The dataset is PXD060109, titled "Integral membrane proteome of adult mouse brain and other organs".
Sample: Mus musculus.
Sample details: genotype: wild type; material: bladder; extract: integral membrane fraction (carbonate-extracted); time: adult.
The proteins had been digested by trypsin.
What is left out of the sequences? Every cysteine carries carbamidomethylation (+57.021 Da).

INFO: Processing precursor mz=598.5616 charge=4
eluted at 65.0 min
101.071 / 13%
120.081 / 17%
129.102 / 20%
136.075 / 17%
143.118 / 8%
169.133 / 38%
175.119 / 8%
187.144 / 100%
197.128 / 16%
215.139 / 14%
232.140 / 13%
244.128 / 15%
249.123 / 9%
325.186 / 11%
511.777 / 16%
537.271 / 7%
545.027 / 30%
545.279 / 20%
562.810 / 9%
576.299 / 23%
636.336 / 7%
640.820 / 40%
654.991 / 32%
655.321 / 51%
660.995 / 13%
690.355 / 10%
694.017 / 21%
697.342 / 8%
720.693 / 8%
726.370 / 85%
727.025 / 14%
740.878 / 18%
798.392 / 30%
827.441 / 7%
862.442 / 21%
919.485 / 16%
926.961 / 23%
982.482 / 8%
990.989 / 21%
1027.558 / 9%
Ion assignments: y1+ (175.12), y2+ (232.14), y9++ (511.78), y10++ (576.30), y11++ (640.82), y12++ (690.36), y13++ (740.88), y14++ (798.39), y15++ (862.44), y16++ (926.96), y17++ (990.99), y17+++ (661.00), y18+++ (694.02), y19+++ (726.37), y19++++ (545.03), b2+ (215.14), y17-NH3++ (982.48), b2-H2O+ (197.13), a2+ (187.14), KD internal (244.13), PVQ internal (325.19), immonium Q (101.07), y19++++ iso1 (545.28)
Best candidate: TLPVQEKDTVEESARPHLEGR (prob. 99%)
Modifications: none
Elemental formula: C101H167N31O36
Intensity explained: 67%
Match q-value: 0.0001
Protein: NADH:ubiquinone oxidoreductase core subunit V3 (Ndufv3, Q3U422)
Position in protein: 378-398
Neutral mass: 2390.217 Da